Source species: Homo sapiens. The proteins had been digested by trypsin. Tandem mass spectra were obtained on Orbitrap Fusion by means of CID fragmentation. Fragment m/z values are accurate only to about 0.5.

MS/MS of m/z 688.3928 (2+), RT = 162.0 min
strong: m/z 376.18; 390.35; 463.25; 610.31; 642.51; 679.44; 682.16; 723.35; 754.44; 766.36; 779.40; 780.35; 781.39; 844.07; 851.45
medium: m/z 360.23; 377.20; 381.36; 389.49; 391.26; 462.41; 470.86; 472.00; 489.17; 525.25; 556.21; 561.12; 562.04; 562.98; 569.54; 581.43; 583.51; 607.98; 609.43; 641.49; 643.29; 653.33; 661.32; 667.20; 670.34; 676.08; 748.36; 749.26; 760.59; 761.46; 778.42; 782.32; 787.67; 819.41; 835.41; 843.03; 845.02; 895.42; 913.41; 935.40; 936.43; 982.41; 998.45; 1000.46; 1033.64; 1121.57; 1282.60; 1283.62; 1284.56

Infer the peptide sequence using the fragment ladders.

The precursor ion (m/z 688.3928, charge 2+) has a neutral mass of 1374.771 Da.

From the C-terminus, the y series, with water plus one proton (19.018) as its origin:
y1 376.18: +357.16 = K(+229.16)
y2 463.25: +87.07 = S
y3 610.31: +147.06 = F
y4 723.35: +113.04 = L/I
y5 851.45: +128.10 = Q
y6 998.45: +147.00 = F
Step from the final y ion to the whole peptide (MH+): 377.33 = unidentified residues

b ladder (N-terminus first), start = proton (1.007):
b(n) 525.25: +524.24 = unidentified residues
b(n) 653.33: +128.08 = Q
b(n) 766.36: +113.03 = L/I
b(n) 913.41: +147.05 = F
b(n) 1000.46: +87.05 = S
Subtract the last b ion from the whole peptide (MH+, less water): 357.31 = K(+229.16)

What the steps support is {377.33}FQLFSK(+229.16); they leave the rest open. Read L as L or I.

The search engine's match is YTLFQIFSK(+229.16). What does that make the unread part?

377.33: YTL, 377.195 by calculation
Whole peptide: calculated 1374.775 Da, measured 1374.771.

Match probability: 0.99
Fragment assignments: 360.23 [b3-H2O], 376.18 [y1], 377.20 [y1 13C], 463.25 [y2], 525.25 [b4], 556.21 [y7^2], 610.31 [y3], 653.33 [b5], 679.44 [p-H2O^2], 723.35 [y4], 748.36 [b6-H2O], 766.36 [b6], 851.45 [y5], 895.42 [b7-H2O], 913.41 [b7], 982.41 [b8-H2O], 998.45 [y6], 1000.46 [b8]